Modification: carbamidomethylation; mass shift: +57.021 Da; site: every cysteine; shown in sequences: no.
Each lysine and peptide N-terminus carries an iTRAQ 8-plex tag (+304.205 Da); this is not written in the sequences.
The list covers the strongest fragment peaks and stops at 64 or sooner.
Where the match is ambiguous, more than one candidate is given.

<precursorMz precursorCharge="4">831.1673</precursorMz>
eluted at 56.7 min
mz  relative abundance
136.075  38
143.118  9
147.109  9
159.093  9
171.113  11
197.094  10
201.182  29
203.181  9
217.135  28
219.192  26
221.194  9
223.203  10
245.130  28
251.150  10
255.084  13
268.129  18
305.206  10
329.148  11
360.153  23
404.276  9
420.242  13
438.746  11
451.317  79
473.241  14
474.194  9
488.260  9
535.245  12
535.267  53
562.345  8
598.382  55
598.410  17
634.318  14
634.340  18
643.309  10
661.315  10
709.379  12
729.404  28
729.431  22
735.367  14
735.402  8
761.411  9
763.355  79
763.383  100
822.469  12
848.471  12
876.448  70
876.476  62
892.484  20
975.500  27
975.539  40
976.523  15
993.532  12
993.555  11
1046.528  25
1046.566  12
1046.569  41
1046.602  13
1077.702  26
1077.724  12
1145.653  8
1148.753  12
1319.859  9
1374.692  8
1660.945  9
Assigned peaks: 451.317 [y1], 598.382 [y2], 729.431 [y3], 892.484 [y4], 993.532 [y5], 420.242 [b1], 535.267 [b2], 634.340 [b3], 763.383 [b4], 876.448 [b5], 975.539 [b6], 1046.566 [b7], 1145.653 [b8], 1374.692 [b10], 976.523 [y5-NH3], 488.260 [y5-H2O++], 848.471 [a5], 143.118 [int(VA-CO)], 171.113 [int(VA)], 217.135 [int(PF-CO)], 245.130 [int(PF)], 329.148 [int(VND)], 360.153 [int(DPF)], 473.241 [int(DPFI)], 661.315 [int(PFISTD)], 136.075 [imm Y]
Peptide call: DDVELVAVNDPFISTDYMTYMFK, probability 0.99
Formula: C137[13C]14H229N31[15N]2O46S2; Calculated monoisotopic mass: 3320.6446 Da; Error: -1.4 ppm; Share of listed intensity explained: 52%; Bonds covered: 14 of 22; Observed mass: 3320.640 Da

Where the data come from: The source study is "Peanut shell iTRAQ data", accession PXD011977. Material from Arachis hypogaea was analysed. The sample: run type: fraction series; material: shell; extract: high-pH reversed-phase peptide fraction; itraq channels: mixed treatment conditions. Proteins were proteolysed with trypsin. Mass spectrometer: TripleTOF 5600.